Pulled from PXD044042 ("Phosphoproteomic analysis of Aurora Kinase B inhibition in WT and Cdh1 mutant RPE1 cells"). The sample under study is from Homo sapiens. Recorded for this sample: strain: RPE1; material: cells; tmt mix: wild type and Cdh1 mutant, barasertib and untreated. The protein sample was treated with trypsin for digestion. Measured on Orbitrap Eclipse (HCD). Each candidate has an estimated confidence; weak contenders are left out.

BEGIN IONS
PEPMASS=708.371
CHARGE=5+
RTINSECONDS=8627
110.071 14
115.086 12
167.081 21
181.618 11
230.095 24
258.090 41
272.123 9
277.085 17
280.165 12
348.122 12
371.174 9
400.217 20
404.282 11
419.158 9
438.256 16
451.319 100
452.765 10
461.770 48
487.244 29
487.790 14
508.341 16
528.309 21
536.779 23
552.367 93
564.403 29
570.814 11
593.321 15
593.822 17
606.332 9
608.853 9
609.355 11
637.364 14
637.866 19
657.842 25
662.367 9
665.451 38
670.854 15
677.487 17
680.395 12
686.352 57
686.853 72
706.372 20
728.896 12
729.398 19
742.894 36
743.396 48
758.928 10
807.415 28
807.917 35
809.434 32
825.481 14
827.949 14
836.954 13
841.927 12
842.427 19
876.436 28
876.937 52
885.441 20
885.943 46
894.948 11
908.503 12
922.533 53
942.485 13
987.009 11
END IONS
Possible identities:
1. [TMTpro]-GPS[Phospho]PLHVLEGLESSIAAEM[Oxidation]PSIPC[Carbamidomethyl]LTK[TMTpro]: confident
Modifications: a TMTpro tag on the N-terminus, phosphorylation on S3, oxidation on M19, carbamidomethylation on C24 and a TMTpro tag on K27; Molecular formula: C140[13C]14H256N33[15N]4O50PS2; Monoisotopic mass: 3536.8157 Da; Explained intensity: 67%; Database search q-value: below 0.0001; Protein: Pleckstrin homology domain-containing family G member 2 (PLEKHG2, Q9H7P9); Order not fixed by the main ion series: G1-H6, S13-I22
Identified fragments:
  110.071 imm(H)
  230.095 int(PC[Carbamidomethyl]-CO)
  258.090 int(PC[Carbamidomethyl])
  272.123 int(AAE)
  277.085 int(EM[Oxidation])
  348.122 int(AEM[Oxidation])
  371.174 int(IPC[Carbamidomethyl])
  419.158 int(AAEM[Oxidation])
  438.256 b6-H3PO4 2+
  451.319 y1
  452.765 y5-H2O 2+
  461.770 y5 2+
  487.244 b6 2+
  487.790 b7-H3PO4 2+
  528.309 b3-H3PO4
  536.779 b7 2+
  552.367 y2
  593.321 b8 2+
  593.822 b8 2+ isotope
  608.853 b9-H3PO4 2+
  609.355 b9-H3PO4 2+ isotope
  637.364 b10-H3PO4 2+
  637.866 b10-H3PO4 2+ isotope
  657.842 b9 2+
  665.451 y3
  686.352 b10 2+
  686.853 b10 2+ isotope
  742.894 b11 2+
  743.396 b11 2+ isotope
  807.415 b12 2+
  807.917 b12 2+ isotope
  825.481 y4
  841.927 b13-H2O 2+
  842.427 b13-H2O 2+ isotope
  885.441 b14-H2O 2+
  922.533 y5